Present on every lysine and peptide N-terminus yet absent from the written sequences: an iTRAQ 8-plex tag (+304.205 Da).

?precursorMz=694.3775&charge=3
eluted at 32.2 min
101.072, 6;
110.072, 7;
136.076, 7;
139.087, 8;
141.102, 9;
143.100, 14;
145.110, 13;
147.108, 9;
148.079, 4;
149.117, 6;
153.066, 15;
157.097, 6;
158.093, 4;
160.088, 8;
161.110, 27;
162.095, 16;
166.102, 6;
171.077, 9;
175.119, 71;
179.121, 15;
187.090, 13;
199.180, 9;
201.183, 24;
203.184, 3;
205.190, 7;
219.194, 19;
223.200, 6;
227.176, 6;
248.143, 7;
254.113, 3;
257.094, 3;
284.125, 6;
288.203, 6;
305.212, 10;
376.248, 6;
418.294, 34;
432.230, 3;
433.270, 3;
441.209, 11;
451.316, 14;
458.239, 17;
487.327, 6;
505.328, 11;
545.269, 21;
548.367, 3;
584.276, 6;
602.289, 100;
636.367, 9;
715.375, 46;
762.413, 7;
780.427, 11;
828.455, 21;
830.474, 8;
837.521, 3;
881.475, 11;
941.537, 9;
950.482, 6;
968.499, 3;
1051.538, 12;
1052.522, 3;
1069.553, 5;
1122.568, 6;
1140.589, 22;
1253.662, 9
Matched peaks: 175.119: y1, 458.239: y4, 545.269: y5, 602.289: y6, 715.375: y7, 828.455: y8, 941.537: y9, 418.294: b1, 505.328: b2, 636.367: b3, 780.427: b5, 881.475: b6, 968.499: b7, 1069.553: b8, 1140.589: b9, 1253.662: b10, 158.093: y1-NH3, 441.209: y4-NH3, 584.276: y6-H2O, 487.327: b2-H2O, 762.413: b5-H2O, 950.482: b7-H2O, 1051.538: b8-H2O, 1122.568: b9-H2O, 199.180: int LL-CO, 227.176: int LL, 284.125: int PAD, 305.212: cleaved tag
ID: ISMGSTSTALLLGSPADR, confident, 99%
Elemental formula: C81[13C]7H153N24[15N]O30S; Calculated mass: 2080.1141 Da; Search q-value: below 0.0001

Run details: The sample was sourced from Acanthochromis polyacanthus. Sample details: material: whole brain; time: juvenile, 5 weeks old; extract: protein, tryptic peptides, SCX fractionated; mixed channels: control and elevated CO2 (short-term, long-term, inter-generational) for sensitive and tolerant parental phenotypes. Proteins were subjected to digestion with trypsin. Mass spectrometer used: Q Exactive HF.